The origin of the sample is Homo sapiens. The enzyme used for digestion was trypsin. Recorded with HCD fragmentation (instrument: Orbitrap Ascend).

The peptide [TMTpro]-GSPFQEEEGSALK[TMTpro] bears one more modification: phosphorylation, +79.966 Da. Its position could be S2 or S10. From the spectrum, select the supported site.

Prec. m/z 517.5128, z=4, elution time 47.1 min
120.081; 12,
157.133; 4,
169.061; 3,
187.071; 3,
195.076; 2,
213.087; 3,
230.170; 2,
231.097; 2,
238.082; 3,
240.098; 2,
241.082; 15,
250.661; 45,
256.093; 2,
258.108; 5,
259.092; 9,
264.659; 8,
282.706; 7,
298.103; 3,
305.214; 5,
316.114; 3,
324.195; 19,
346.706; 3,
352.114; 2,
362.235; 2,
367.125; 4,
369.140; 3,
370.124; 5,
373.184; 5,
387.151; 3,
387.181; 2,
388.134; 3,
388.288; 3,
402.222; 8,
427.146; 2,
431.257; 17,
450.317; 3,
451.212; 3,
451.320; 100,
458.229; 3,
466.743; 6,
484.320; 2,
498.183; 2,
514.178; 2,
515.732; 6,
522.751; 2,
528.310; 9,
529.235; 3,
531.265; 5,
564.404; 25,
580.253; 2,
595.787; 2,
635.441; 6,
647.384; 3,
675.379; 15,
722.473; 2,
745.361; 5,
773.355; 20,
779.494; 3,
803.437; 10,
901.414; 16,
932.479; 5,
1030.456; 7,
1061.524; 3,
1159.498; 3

Ion evidence (b4 at 773.355, b5 at 901.414 and b6 at 1030.456) fits S2, not S10. The site turns out to be S2: [TMTpro]-GS[Phospho]PFQEEEGSALK[TMTpro].

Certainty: 0.99
Fragment ions: 120.08 -> Imm-F, 169.06 -> int EG-H2O, 187.07 -> int EG, 231.10 -> int EE-CO, 240.10 -> int QE-H2O, 241.08 -> int EE-H2O, 258.11 -> int QE, 259.09 -> int EE, 282.71 -> y2 2+, 298.10 -> int EEG-H2O, 305.21 -> cleaved tag, 316.11 -> int EEG, 362.24 -> b1, 369.14 -> int QEE-H2O, 370.12 -> int EEE-H2O, 373.18 -> int PFQ, 387.15 -> int QEE, 388.13 -> int EEE, 431.26 -> b2-H3PO4, 451.32 -> y1, 528.31 -> b3-H3PO4, 529.24 -> b2, 564.40 -> y2, 635.44 -> y3, 675.38 -> b4-H3PO4, 722.47 -> y4, 745.36 -> a4, 773.36 -> b4, 779.49 -> y5, 803.44 -> b5-H3PO4, 901.41 -> b5, 932.48 -> b6-H3PO4, 1030.46 -> b6, 1061.52 -> b7-H3PO4, 1159.50 -> b7